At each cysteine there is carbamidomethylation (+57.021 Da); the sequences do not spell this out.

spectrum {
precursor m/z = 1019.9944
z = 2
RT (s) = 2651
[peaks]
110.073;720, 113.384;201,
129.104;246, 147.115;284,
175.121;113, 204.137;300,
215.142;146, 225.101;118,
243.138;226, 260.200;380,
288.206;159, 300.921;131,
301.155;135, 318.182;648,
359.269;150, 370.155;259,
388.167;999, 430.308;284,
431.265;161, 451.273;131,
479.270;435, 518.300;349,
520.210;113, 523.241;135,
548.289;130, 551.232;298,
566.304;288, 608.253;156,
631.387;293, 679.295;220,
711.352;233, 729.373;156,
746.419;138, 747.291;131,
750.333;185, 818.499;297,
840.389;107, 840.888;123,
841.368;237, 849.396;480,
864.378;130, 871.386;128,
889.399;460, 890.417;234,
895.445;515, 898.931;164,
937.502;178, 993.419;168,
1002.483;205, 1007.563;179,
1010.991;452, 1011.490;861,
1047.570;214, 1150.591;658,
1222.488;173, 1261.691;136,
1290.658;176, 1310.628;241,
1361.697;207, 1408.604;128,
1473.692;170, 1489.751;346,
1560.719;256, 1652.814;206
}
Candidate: EIVHSYCPGSYDLSINGK
Confidence in the match: 99%
Modifications: only the fixed ones | Bond coverage: 13 of 17 | Taxon: Brochothrix thermosphacta
Peak annotations: 147.115 (y1), 204.137 (y2), 318.182 (y3), 431.265 (y4), 518.300 (y5), 631.387 (y6), 746.419 (y7), 1150.591 (y11), 1310.628 (y12), 1473.692 (y13), 1560.719 (y14), 849.396 (y15++), 898.931 (y16++), 243.138 (b2), 479.270 (b4), 566.304 (b5), 729.373 (b6), 889.399 (b7), 1408.604 (b12), 129.104 (y1-H2O), 301.155 (y3-NH3), 840.389 (y15-H2O++), 840.888 (y15-NH3++), 890.417 (y16-NH3++), 548.289 (b5-H2O), 711.352 (b6-H2O), 871.386 (b7-H2O), 215.142 (a2), 451.273 (a4), 1010.991 (prec-H2O++), 1011.490 (prec-NH3++), 225.101 (int HS), 370.155 (int HSY-H2O), 388.167 (int HSY), 520.210 (int PGSYD), 110.073 (imm. H)

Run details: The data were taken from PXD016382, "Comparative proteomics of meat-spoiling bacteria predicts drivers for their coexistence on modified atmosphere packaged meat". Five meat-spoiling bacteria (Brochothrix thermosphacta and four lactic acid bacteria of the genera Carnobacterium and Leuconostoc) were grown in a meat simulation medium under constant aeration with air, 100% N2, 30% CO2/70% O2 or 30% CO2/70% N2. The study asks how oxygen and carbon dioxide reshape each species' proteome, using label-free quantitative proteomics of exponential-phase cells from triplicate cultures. Experimental condition: material: bacterial cells; medium: meat simulation medium; time: exponential growth phase. Digestion: trypsin. The instrument was Q Exactive HF-X, and the fragmentation method was HCD.